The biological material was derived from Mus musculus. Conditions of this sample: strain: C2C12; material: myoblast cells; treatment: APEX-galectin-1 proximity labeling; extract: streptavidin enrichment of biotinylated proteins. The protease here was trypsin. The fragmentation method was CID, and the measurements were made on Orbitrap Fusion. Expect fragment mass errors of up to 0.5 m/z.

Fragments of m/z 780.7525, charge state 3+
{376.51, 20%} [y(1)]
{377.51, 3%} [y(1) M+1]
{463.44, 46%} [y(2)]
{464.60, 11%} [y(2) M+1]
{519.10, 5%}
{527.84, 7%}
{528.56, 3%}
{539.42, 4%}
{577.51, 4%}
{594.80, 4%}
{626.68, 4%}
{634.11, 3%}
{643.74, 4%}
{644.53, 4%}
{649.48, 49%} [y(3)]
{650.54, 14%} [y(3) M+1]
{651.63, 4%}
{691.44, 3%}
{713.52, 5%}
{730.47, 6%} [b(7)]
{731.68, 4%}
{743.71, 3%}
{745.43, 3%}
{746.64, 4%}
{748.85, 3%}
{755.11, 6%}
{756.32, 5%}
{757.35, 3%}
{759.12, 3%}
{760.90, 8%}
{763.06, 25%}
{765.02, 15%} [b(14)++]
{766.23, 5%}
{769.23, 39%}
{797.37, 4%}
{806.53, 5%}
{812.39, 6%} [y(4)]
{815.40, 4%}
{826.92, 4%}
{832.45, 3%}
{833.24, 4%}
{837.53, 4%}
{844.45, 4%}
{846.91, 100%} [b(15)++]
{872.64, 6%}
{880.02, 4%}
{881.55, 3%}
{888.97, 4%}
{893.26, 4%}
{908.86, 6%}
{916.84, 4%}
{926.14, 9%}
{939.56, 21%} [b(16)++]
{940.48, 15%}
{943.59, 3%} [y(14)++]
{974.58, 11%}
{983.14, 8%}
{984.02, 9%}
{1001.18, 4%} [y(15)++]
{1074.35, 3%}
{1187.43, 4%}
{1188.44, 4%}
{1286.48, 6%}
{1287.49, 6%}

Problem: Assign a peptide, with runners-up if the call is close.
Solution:
1) ILLDAGFTNELVQNYWSK[TMT6plex] [firm, 99%]

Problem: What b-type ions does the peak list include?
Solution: b7, b14, b15 and b16.

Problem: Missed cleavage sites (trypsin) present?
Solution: No, none.

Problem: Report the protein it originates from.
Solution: Voltage-dependent calcium channel subunit alpha-2/delta-1 (Cacna2d1, O08532), residues 705 to 722.

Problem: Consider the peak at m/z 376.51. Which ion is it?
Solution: m/z 376.51 represents y(1), namely the last residue (K), charge 1+.